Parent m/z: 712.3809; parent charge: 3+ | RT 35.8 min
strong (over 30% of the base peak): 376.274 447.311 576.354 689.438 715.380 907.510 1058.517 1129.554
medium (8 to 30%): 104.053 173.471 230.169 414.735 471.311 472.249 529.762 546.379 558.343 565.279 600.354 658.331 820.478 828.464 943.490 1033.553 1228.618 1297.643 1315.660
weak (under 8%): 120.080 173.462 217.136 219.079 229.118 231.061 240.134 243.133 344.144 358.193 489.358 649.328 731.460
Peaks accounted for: 376.27 (y1), 447.31 (y2), 576.35 (y3), 689.44 (y4), 820.48 (y5), 907.51 (y6), 471.31 (b2), 600.35 (b3), 715.38 (b4), 828.46 (b5), 943.49 (b6), 1058.52 (b7), 1129.55 (b8), 1228.62 (b9), 1315.66 (b10), 558.34 (y3-H2O), 1297.64 (b10-H2O), 219.08 (SM internal), 229.12 (DL internal), 231.06 (DD internal), 243.13 (LE internal), 344.14 (DLD internal), 104.05 (immonium M), 230.17 (tag ion)
Plausible peptides: {"(+229.16)-LQEDLDDAVSMLEAK(+229.16)": "very strong"}
Molecular formula: C86[13C]8H157N19[15N]2O32S
Explained intensity: 84%
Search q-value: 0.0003
Source protein: Protein MLP1 homolog (MLP1, G0SA56)
Residues: 428-442
Precursor neutral mass: 2134.121 Da
Order not shown by the fragments: L1-Q2

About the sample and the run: Sampled organism(s): Thermochaetoides thermophila. Conditions of this sample: strain: CGMCC 3.17990; material: mycelium; medium: CCM medium; time: 3 days growth; temperature: 30, 50 and 55 °C mixed in one TMT set; fraction: 7. Digestion protease: trypsin. MS instrument: Q Exactive Plus | fragmentation: HCD.